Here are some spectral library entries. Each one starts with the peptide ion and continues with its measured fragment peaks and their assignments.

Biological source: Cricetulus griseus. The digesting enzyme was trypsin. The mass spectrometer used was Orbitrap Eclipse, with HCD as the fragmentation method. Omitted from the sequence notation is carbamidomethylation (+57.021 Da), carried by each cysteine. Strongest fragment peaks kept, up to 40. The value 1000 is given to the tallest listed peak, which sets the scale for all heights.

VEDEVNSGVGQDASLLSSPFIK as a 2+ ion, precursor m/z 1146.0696
(174.160, 184);
(204.088, 55);
(229.117, 109) [b2];
(245.077, 142) [int ED];
(344.144, 353) [b3];
(358.169, 67) [int VNSG];
(374.117, 84) [int EDE];
(443.211, 62);
(445.193, 74) [a4];
(455.180, 70) [b4-H2O];
(473.186, 404) [b4];
(504.320, 400) [y4];
(544.263, 72) [a5];
(572.255, 172) [b5];
(591.349, 203) [y5];
(678.379, 419) [y6];
(686.298, 68) [b6];
(755.314, 63) [b7-H2O];
(791.477, 228) [y7];
(813.326, 59) [b8-NH3];
(830.347, 91) [b8];
(904.554, 125) [y8];
(912.400, 87) [b9-NH3];
(929.424, 111) [b9];
(991.577, 146) [y9];
(1062.617, 183) [y10];
(1177.651, 254) [y11];
(1305.707, 82) [y12];
(1345.684, 74) [y13-NH3];
(1362.719, 1000) [y13];
(1461.782, 132) [y14];
(1462.847, 63);
(1518.811, 404) [y15];
(1588.829, 67) [y16-NH3];
(1605.840, 383) [y16];
(1702.875, 99) [y17-NH3];
(1719.888, 503) [y17];
(1736.842, 68);
(1818.951, 111) [y18];
(1819.925, 73)
P(correct): 0.99